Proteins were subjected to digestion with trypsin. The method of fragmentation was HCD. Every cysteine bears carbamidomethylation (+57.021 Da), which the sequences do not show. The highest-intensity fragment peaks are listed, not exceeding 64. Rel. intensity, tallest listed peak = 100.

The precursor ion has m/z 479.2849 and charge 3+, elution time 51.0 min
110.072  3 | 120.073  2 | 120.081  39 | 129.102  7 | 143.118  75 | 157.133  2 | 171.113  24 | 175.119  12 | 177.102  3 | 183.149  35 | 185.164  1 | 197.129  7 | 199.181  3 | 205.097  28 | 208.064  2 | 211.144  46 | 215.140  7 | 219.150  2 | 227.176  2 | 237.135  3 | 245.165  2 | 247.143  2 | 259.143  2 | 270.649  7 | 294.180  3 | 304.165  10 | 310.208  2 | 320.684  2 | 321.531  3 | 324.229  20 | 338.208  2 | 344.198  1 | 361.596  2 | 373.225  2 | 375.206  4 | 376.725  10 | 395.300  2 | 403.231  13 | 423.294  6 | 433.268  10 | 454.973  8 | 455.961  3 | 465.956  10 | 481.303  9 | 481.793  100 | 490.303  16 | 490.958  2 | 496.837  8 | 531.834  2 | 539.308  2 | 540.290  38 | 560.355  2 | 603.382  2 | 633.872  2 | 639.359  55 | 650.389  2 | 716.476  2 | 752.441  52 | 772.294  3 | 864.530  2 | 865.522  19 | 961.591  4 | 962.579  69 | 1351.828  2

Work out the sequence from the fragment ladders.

Neutral mass 1434.833 Da (precursor m/z 479.2849, 3+).

y ions in order from the C-terminus, measured from water plus a proton (19.018):
y1 175.119: +156.101 = R
y2 304.165: +129.046 = perhaps E
y3 403.231: +99.066 = V
y4 540.290: +137.059 = H
y5 639.359: +99.069 = V
y6 752.441: +113.082 = L/I
y7 865.522: +113.081 = L/I
y8 962.579: +97.057 = P
Remaining mass between the last y ion and MH+: 473.26 = residues not identified by this step

b ladder as read from the N-terminus, with a proton (1.007) as the base:
b2 171.113: +170.106 = a gap that may be A + V, or G + L/I (this step gives no order)
b4 375.206: +204.093 = a gap that may be F + G (this step gives no order)

The complement of y 962.579 lies 99.06 from b 375.206: V

Combined: [170.106 Da][204.093 Da]VPLLVHV[129.046 Da]R. These steps give only the mass of each gap. L stands for leucine or isoleucine, which have the same mass.

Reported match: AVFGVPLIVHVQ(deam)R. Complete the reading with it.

The gap of 170.106 is AV, calculated 170.106.
The gap of 204.093 is FG, calculated 204.090.
The gap of 129.046 is Q(deam), calculated 129.043.
Calculated mass 1434.835 Da; observed 1434.833 Da.

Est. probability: 0.99
Assigned peaks: 110.072 (immonium H) | 120.081 (immonium F) | 143.118 (a2) | 171.113 (b2) | 175.119 (y1) | 177.102 (internal FG-CO) | 183.149 (internal PL-CO) | 197.129 (internal VP) | 199.181 (internal LI-CO) | 205.097 (internal FG) | 211.144 (internal PL) | 219.150 (internal VF-CO) | 227.176 (internal LI) | 237.135 (internal VH) | 247.143 (internal VF) | 270.649 (y4^2) | 304.165 (y2) | 324.229 (internal PLI) | 375.206 (b4) | 376.725 (y6^2) | 403.231 (y3) | 423.294 (internal VPLI) | 433.268 (y7^2) | 481.793 (y8^2) | 540.290 (y4) | 560.355 (internal PLIVH) | 639.359 (y5) | 752.441 (y6) | 865.522 (y7) | 962.579 (y8)